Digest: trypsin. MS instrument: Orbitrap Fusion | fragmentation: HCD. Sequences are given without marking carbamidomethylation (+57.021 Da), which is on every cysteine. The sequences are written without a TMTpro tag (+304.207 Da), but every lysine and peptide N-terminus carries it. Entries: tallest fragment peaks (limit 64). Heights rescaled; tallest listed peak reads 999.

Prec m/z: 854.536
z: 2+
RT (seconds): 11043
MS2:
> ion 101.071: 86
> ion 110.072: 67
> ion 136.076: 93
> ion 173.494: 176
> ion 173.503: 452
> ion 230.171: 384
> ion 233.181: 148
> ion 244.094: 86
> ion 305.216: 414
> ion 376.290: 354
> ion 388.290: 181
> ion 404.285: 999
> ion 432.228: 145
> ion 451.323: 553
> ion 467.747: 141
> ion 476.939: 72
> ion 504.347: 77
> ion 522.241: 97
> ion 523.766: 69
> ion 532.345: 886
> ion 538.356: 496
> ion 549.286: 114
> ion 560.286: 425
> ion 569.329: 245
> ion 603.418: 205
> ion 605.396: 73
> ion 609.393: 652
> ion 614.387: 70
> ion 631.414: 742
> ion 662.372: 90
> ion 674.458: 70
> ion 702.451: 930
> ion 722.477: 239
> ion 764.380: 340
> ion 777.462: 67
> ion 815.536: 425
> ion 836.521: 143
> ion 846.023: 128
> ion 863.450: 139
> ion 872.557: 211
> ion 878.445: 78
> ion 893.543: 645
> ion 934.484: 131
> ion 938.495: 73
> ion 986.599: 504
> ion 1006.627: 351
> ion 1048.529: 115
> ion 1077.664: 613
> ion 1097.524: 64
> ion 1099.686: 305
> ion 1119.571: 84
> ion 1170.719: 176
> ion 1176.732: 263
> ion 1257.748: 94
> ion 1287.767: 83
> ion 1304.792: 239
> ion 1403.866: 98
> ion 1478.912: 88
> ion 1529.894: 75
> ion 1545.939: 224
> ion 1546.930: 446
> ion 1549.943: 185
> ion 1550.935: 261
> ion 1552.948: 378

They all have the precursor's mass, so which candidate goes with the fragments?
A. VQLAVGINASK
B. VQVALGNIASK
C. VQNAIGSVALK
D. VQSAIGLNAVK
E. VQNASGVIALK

B: VQVALGNIASK. Matched b and y ions stand at 14 for A, 20 for B, 6 for C, 6 for D and 6 for E.

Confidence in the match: high
Annotation:
  451.32 y1
  538.36 y2
  609.39 y3
  722.48 y4
  836.52 y5
  893.54 y6
  1006.63 y7
  1077.66 y8
  1176.73 y9
  1304.79 y10
  404.29 b1
  532.35 b2
  631.41 b3
  702.45 b4
  815.54 b5
  872.56 b6
  986.60 b7
  1099.69 b8
  1170.72 b9
  1257.75 b10
  1287.77 y10-NH3
  614.39 b3-NH3
  376.29 a1
  504.35 a2
  603.42 a3
  674.46 a4
  846.02 precursor-NH3(2+)
  101.07 Q immonium
  305.22 intact tag